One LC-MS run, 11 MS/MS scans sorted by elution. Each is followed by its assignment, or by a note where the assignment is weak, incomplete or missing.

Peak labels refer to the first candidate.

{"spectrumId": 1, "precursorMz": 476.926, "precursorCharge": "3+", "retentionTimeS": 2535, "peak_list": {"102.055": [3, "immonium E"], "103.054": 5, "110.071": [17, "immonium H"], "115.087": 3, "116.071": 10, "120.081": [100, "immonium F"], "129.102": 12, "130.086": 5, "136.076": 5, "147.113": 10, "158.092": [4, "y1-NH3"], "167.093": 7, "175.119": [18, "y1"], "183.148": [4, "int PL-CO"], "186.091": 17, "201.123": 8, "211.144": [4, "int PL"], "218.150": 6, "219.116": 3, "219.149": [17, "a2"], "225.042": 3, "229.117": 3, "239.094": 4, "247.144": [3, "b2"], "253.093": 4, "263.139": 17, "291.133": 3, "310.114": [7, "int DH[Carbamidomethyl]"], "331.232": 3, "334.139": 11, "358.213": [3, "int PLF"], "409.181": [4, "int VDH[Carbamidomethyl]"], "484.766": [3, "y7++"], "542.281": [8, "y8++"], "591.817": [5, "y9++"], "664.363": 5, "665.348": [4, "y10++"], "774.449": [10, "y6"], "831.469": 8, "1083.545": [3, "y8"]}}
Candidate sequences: {"VFVDH[Carbamidomethyl]PLFLER": 0.55, "VFVDHPLFLE[Carbamidomethyl]R": 0.15}
The site of the modification is ambiguous.

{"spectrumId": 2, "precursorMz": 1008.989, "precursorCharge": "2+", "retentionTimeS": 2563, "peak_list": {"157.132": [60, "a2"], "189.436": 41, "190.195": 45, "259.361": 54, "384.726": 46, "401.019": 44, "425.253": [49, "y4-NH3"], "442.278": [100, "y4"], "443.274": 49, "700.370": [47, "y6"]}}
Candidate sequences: {"ALIDATSSDSNLEEEPGIR": 0.55}

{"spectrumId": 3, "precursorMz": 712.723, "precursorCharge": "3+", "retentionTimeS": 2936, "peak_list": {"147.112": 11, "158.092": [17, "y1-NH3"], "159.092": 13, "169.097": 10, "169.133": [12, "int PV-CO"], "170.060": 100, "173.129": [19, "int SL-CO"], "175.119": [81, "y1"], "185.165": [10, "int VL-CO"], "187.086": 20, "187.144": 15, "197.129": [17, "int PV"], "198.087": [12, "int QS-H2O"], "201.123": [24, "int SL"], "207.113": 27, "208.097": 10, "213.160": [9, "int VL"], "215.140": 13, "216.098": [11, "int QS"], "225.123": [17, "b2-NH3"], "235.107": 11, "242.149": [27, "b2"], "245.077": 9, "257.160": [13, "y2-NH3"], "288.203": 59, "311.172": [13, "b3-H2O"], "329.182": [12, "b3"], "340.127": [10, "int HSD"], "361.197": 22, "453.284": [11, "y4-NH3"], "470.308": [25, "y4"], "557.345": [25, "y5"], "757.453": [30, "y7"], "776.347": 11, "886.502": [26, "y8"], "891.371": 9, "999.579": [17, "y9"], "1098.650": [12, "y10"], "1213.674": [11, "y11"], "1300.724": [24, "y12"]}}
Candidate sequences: {"IQSLAGQHSDVLESLSPVVR selected as M+1": 0.99}
Chemical formula: C92H155N27O31
Calculated monoisotopic mass: 2134.1382 Da
Order not fixed by the main ion series: I1-Q2, L4-H8, S14-L15, P17-V19

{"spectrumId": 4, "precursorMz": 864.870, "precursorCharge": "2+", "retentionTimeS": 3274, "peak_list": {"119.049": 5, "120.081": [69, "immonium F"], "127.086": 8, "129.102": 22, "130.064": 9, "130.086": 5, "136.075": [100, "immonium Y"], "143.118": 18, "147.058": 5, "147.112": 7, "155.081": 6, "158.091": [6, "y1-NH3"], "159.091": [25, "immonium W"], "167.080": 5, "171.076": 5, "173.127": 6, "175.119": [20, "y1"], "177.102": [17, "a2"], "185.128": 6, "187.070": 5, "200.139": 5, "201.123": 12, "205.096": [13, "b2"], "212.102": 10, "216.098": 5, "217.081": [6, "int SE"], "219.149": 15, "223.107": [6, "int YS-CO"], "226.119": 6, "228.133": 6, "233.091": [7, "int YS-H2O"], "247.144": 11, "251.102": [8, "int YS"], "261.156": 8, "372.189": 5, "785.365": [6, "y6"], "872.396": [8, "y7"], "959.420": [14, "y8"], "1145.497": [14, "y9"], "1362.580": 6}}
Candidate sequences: {"GFYSEWSSC[Propionamide]TFSTR": 0.35}

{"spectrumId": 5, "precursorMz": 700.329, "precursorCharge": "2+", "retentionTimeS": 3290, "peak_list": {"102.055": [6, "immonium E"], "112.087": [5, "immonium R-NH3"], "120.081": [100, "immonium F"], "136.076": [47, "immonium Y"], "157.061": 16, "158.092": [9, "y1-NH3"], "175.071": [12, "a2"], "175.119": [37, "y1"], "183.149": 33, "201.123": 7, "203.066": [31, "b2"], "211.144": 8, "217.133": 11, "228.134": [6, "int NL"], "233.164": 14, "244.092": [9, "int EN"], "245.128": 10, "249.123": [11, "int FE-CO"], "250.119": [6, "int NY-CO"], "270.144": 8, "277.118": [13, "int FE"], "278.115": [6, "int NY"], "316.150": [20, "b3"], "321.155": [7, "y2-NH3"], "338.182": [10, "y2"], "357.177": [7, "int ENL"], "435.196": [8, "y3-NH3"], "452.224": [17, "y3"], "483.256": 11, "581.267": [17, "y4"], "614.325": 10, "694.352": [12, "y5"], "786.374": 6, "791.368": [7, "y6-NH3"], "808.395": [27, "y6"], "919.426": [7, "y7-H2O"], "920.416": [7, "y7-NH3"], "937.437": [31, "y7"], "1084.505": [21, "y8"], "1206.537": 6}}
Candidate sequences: {"SDLFENLQ[Deamidated]NYR": 0.98}
Chemical formula: C61H90N16O22
Calculated monoisotopic mass: 1398.6416 Da
Order not fixed by the main ion series: S1-D2

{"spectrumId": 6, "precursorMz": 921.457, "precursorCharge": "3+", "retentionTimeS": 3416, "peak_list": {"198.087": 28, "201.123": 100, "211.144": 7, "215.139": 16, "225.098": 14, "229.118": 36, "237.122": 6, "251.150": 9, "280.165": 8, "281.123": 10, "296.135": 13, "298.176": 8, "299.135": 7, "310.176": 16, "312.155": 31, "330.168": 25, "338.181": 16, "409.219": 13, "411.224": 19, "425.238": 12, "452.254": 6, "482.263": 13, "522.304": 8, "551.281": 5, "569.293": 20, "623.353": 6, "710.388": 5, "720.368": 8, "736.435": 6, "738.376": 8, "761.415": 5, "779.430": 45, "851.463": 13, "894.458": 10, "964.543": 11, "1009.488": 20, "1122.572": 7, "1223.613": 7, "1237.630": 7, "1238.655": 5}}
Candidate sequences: unknown

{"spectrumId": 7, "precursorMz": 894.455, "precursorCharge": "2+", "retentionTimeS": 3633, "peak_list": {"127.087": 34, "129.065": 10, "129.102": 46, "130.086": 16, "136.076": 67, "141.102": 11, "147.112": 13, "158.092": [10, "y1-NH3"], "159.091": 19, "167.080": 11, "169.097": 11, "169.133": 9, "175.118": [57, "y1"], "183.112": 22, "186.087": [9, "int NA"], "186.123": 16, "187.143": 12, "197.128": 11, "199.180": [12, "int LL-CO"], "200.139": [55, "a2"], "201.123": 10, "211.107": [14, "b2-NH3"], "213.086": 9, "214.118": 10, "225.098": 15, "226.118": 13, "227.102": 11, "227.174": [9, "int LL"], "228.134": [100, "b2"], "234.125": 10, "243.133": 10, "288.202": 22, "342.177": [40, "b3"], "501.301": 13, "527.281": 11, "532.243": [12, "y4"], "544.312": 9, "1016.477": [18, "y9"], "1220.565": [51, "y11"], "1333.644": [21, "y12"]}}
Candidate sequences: {"NLNLLGFGINAENNER": 0.90}
Chemical formula: C76H122N24O26
Calculated monoisotopic mass: 1786.8962 Da
Order not fixed by the main ion series: N1-L2, G6-F7, G8-E12, N13-E15

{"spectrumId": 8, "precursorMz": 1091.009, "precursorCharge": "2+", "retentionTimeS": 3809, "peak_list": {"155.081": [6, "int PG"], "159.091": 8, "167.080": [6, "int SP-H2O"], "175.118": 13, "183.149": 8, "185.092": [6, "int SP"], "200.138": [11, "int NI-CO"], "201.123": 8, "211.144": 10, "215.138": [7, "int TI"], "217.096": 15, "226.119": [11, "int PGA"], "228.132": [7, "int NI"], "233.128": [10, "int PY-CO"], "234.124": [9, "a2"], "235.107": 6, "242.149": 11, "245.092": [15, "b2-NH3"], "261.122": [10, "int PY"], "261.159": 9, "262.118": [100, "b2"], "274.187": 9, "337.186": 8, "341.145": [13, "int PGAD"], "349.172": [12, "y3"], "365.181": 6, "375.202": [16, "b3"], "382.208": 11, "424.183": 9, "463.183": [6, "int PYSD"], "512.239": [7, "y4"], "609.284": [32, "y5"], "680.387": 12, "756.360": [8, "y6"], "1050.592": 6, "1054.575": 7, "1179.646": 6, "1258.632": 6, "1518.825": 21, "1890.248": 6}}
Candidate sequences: {"FNIVSPGADM[Oxidation]TIYFPYSDK": 0.65, "FNIVSP[Oxidation]GADMTIYFPYSDK": 0.25}
The site of the modification is ambiguous.

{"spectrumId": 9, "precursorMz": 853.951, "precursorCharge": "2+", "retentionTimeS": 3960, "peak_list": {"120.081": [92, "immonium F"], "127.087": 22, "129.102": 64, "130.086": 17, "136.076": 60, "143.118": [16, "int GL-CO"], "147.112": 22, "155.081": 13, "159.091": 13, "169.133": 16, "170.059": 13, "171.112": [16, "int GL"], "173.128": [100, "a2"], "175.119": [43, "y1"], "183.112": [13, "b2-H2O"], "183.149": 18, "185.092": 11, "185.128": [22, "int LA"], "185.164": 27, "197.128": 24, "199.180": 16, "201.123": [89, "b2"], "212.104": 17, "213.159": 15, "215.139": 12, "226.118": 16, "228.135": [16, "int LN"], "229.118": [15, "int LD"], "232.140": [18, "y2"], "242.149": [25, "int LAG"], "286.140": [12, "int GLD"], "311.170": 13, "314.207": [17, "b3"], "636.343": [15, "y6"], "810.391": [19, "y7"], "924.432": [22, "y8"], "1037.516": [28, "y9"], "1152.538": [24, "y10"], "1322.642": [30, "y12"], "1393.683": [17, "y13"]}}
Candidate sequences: {"SILAGLDLNC[Propionamide]GSFLGR": 0.90}
Chemical formula: C74H123N21O23S
Calculated monoisotopic mass: 1705.8821 Da
Order not fixed by the main ion series: S1-I2, G5-L6, G11-L14

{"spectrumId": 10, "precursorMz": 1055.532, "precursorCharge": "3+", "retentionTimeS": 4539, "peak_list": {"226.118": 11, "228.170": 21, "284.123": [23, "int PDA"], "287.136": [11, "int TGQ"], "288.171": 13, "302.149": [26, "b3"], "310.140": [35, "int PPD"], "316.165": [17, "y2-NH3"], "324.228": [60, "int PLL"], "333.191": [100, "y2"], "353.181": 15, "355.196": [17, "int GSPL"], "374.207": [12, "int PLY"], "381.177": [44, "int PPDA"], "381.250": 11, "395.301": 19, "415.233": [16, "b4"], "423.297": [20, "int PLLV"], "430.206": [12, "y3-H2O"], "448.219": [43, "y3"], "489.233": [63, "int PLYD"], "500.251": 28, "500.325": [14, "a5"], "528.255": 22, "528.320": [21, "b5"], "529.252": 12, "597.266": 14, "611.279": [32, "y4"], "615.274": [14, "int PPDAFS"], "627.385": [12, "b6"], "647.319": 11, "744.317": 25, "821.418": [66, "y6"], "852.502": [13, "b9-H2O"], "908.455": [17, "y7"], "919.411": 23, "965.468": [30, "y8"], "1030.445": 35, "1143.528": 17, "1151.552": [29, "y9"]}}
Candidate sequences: {"GFPLLVSGVPPDAFSETGQLWGSPLYDWK selected as M+1": 0.90}
Chemical formula: C151H215N33O42
Calculated monoisotopic mass: 3162.5702 Da
Order not fixed by the main ion series: G1-P3, S7-L20, P24-L25, W28-K29

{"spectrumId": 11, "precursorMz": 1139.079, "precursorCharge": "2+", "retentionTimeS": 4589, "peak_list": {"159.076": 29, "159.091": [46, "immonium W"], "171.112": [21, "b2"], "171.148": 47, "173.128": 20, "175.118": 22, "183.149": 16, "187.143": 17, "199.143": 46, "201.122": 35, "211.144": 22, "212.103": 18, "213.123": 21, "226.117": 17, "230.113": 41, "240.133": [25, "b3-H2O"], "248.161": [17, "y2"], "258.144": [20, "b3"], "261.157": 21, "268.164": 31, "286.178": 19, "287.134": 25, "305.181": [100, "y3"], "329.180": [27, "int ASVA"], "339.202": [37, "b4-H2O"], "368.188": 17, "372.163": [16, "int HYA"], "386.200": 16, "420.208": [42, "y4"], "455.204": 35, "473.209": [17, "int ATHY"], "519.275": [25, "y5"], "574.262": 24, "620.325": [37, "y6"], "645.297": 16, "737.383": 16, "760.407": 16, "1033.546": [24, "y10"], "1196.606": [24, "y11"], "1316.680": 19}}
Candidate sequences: {"VASVAGWTATHYATQLTVDGTK": 0.70, "VVSAAGWTATHYATQLTVDGTK": 0.15}
The evidence is split between these peptides.

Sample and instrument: Digestion of the proteins employed trypsin. Dissociation method: HCD.